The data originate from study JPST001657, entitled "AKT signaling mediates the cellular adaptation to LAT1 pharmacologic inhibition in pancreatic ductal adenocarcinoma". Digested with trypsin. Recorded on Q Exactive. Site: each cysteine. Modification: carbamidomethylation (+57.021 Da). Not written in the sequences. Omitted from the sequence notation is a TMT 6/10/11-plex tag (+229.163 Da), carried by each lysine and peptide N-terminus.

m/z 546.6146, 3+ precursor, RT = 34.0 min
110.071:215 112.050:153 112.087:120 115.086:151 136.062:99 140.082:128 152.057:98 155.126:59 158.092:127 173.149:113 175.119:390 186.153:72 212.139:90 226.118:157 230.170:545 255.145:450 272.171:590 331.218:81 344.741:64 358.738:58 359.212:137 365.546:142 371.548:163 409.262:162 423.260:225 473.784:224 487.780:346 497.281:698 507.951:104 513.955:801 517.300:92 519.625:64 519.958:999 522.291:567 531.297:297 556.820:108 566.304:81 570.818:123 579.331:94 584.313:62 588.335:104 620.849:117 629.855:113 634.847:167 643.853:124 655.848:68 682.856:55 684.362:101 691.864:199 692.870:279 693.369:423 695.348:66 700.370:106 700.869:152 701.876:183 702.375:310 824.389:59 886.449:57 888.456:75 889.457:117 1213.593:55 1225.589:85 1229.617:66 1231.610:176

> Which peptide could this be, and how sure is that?
1) EKEES(ph)PQPR, 99%

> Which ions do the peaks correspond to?
112.087 [immonium R-NH3] | 158.092 [y1-NH3] | 175.119 [y1] | 230.170 [whole tag] | 255.145 [y2-NH3] | 272.171 [y2] | 331.218 [a1] | 358.738 [b2²⁺] | 359.212 [b1] | 423.260 [b3²⁺] | 487.780 [b4²⁺] | 497.281 [y4] | 513.955 [parent-H3PO4³⁺] | 522.291 [b5-H3PO4²⁺] | 566.304 [y5-H3PO4] | 570.818 [b6-H3PO4²⁺] | 634.847 [b7-H3PO4²⁺] | 695.348 [y6-H3PO4] | 824.389 [y7-H3PO4]

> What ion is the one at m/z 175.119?
The ion y1 gives the peak at m/z 175.119; it corresponds to the last residue (R), charge 1+.